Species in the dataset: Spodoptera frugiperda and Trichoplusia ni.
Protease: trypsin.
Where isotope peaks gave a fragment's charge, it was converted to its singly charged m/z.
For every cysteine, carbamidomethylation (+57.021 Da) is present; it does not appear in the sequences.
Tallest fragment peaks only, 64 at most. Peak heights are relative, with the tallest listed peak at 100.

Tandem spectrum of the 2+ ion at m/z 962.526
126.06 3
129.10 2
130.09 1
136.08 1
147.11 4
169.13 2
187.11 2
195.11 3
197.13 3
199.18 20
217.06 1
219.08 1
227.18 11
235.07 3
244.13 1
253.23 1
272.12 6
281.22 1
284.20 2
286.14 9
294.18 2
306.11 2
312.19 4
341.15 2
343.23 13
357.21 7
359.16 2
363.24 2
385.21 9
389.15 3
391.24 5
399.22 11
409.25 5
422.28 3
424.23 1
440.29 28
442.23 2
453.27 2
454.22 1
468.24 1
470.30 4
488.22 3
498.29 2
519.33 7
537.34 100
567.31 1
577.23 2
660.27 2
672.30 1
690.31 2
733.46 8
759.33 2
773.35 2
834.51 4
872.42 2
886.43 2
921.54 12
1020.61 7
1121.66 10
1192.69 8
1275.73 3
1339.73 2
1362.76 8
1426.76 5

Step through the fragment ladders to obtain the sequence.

Given a precursor m/z of 962.526 and a charge of 2+, the neutral mass equals 1923.037 Da.

y ladder, read from the C-terminal end, beginning with water plus a proton (19.018):
y1 147.11: +128.09 = K
y3 343.23: +196.12 = a gap (could be P + V, in either order)
y4 440.29: +97.06 = P
y5 537.34: +97.05 = P
y7 733.46: +196.12 = a gap (could be P + V, in either order)
y8 834.51: +101.05 = T
y9 921.54: +87.03 = S
y10 1020.61: +99.07 = V
y11 1121.66: +101.05 = T
y12 1192.69: +71.03 = A
y13 1339.73: +147.04 = M(+15.99)
y14 1426.76: +87.03 = S
Last y -> MH+ (whole peptide): 497.28 = an unread stretch

b series | from N-terminus | start H+ (1.007):
b2 227.18: +226.17 = perhaps L/I + L/I
b3 284.20: +57.02 = G
b4 399.22: +115.02 = D
b5 498.29: +99.07 = V

Together the steps give (226.17 Da)GDVSM(ox)ATVST(196.12 Da)PP(196.12 Da)K, with each open stretch written as its mass.

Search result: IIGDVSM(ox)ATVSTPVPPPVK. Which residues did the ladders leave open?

226.17: II, 226.168 by calculation
196.12: PV, 196.121 by calculation
196.12: PV, 196.121 by calculation
Peptide mass: 1923.039 Da (calculated).

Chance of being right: 0.99
Assignments: {"129.10": "y1-H2O", "130.09": "y1-NH3", "147.11": "y1", "169.13": "internal PV-CO", "187.11": "internal VS", "195.11": "internal PP", "197.13": "internal PV", "199.18": "a2", "217.06": "internal SM(ox)-H2O", "219.08": "internal M(ox)A", "227.18": "b2", "235.07": "internal SM(ox)", "272.12": "internal GDV", "284.20": "b3", "286.14": "internal IGD", "294.18": "internal PVP", "306.11": "internal SM(ox)A", "343.23": "y3", "359.16": "internal GDVS", "385.21": "internal IGDV", "391.24": "internal PVPP", "399.22": "b4", "422.28": "y4-H2O", "440.29": "y4", "470.30": "a5", "498.29": "b5", "537.34": "y5", "567.31": "b6-H2O", "733.46": "y7", "834.51": "y8", "886.43": "b9-H2O", "921.54": "y9", "1020.61": "y10", "1121.66": "y11", "1192.69": "y12", "1275.73": "y13-CH4SO", "1339.73": "y13", "1362.76": "y14-CH4SO", "1426.76": "y14"}